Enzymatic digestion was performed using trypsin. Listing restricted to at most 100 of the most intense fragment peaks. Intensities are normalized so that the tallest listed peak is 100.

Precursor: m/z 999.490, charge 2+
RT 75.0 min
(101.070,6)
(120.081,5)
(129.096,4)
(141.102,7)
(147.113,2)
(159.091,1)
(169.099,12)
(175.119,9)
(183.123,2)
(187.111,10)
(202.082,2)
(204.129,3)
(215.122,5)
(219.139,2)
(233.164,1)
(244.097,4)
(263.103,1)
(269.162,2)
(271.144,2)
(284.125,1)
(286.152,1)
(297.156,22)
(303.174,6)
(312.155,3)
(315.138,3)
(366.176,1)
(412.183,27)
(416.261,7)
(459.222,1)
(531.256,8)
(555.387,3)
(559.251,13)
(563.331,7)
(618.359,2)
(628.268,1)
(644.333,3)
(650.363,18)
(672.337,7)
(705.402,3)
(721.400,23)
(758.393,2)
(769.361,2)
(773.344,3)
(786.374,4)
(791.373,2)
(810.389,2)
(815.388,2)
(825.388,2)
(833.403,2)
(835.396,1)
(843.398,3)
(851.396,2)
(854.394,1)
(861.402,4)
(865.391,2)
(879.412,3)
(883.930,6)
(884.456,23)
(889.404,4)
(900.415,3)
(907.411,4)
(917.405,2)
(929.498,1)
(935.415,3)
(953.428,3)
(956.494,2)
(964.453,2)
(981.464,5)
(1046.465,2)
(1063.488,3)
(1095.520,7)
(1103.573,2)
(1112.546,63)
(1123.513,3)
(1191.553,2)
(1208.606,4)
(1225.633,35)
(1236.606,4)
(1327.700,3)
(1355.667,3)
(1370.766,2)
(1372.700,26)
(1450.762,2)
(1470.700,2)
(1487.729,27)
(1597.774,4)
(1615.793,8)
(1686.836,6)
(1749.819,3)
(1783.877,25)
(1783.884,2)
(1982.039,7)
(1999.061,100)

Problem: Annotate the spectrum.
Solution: 175.12 y1 +R, 303.17 y2 +Q, 416.26 y3 +L, 563.33 y4 +F, 650.36 y5 +S, 721.40 y6 +A, 884.46 y7 +Y, 1112.55 y9 +NN, 1225.63 y10 +I, 1372.70 y11 +F, 1487.73 y12 +D, 1615.79 y13 +Q, 1686.84 y14 +A, 1783.88 y15 +P, 312.16 b3 +DVP, 773.34 b7, 286.15 y2-NH3, 1095.52 y9-NH3, 1208.61 y10-NH3, 1355.67 y11-NH3, 1470.70 y12-NH3, 1597.77 y13-H2O, 835.40 y14-NH3++, 883.93 y15-NH3++, 187.11 a2, 141.10 int(PA-CO), 169.10 int(PA), 263.10 int(DF), 297.16 int(PAQ), 412.18 int(PAQD), 559.25 int(PAQDF), 672.34 int(PAQDFI), 101.07 Q immonium, 120.08 F immonium

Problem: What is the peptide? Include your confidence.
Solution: DVPAQDFINNYASFLQR
Reliability: 99%

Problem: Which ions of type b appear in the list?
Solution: b3 and b7.

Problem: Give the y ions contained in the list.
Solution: y1, y2, y3, y4, y5, y6, y7, y9, y10, y11, y12, y13, y14 and y15.

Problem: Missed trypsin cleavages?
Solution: No missed sites.

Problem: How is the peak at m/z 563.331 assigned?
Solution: Peak at m/z 563.331, assigned y4: the last 4 residues (FLQR), charge 1+.